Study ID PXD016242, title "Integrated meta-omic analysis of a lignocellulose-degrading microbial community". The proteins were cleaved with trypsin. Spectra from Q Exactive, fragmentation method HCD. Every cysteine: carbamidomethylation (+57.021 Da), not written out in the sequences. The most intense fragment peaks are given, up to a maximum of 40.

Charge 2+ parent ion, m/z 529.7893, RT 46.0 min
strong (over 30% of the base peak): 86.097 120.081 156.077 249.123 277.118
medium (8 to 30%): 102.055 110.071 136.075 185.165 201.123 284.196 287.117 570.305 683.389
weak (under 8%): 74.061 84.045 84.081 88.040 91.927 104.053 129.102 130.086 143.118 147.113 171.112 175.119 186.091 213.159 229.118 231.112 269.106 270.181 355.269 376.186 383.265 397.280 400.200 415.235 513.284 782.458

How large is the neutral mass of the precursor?
It is 1057.564 Da, since (m/z − 1.00728) × 2 gives that value.

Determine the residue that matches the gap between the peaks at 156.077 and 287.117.
Gap of 131.040 observed, consistent with residue mass 131.040 for methionine (M).

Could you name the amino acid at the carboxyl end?
That is histidine (H).

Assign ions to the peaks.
{"y1": 156.077, "y2": 287.117, "y3": 400.200, "y4": 513.284, "y5": 570.305, "y6": 683.389, "y7": 782.458, "b2": 277.118, "b3": 376.186, "y2-H2O": 269.106, "a2": 249.123, "internal-LG-CO": 143.118, "internal-LG": 171.112, "internal-VL-CO": 185.165, "internal-EV-CO": 201.123, "internal-VL": 213.159, "internal-EV": 229.118, "internal-VLG": 270.181, "internal-LGL": 284.196, "internal-VLGL": 383.265, "internal-LGLL": 397.280, "internal-GLLM": 415.235, "Imm-E-H2O": 84.045, "Imm-L/I": 86.097, "Imm-E": 102.055, "Imm-M": 104.053, "Imm-H": 110.071, "Imm-F": 120.081}

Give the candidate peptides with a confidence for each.
FEVLGLLMH
Conf.: 0.99

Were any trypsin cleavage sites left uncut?
None present.

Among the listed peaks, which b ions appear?
b2 and b3.